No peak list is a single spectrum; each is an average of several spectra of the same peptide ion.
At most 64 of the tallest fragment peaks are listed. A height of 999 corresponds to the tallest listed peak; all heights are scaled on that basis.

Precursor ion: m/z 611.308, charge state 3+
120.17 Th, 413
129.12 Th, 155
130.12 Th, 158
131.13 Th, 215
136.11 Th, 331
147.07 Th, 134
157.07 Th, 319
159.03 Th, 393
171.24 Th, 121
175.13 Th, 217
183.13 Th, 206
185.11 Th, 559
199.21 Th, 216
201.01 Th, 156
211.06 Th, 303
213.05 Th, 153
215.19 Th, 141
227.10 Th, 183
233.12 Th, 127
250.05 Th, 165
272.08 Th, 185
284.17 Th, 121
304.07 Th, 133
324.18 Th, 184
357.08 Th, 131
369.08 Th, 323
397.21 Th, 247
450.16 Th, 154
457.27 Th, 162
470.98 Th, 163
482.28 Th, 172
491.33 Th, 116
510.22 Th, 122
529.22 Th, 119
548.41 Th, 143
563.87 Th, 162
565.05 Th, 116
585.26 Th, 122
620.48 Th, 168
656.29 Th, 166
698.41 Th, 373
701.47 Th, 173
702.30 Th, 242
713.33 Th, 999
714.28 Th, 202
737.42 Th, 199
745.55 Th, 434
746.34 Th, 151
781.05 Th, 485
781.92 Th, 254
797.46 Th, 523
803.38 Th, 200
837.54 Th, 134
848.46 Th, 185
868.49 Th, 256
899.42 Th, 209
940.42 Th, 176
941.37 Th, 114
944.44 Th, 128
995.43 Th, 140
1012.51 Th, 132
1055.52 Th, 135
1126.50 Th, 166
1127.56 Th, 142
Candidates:
1. SAIASYIADHFSGLHSR (99%)
Mods: none | Calculated mass: 1830.9013 Da | Backbone bonds with an ion: 11 of 16 | Residues whose order the peaks leave open: S1-A2, S12-S16
Identified fragments: 120.17 is imm(F), 131.13 is a2, 136.11 is imm(Y), 157.07 is y1-H2O, 159.03 is b2, 175.13 is y1, 272.08 is b3, 470.98 is y8++, 563.87 is y10++, 620.48 is y11++, 656.29 is y6, 702.30 is y12++, 745.55 is y13++, 781.05 is y14++, 803.38 is y7, 837.54 is y15++, 940.42 is y8, 941.37 is y8 iso1, 1055.52 is y9, 1126.50 is y10, 1127.56 is y10 iso1

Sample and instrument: The sample originates from Zea mays. Fragment ions were generated by HCD. Low-resolution MS/MS; allow 0.5 m/z on fragment masses.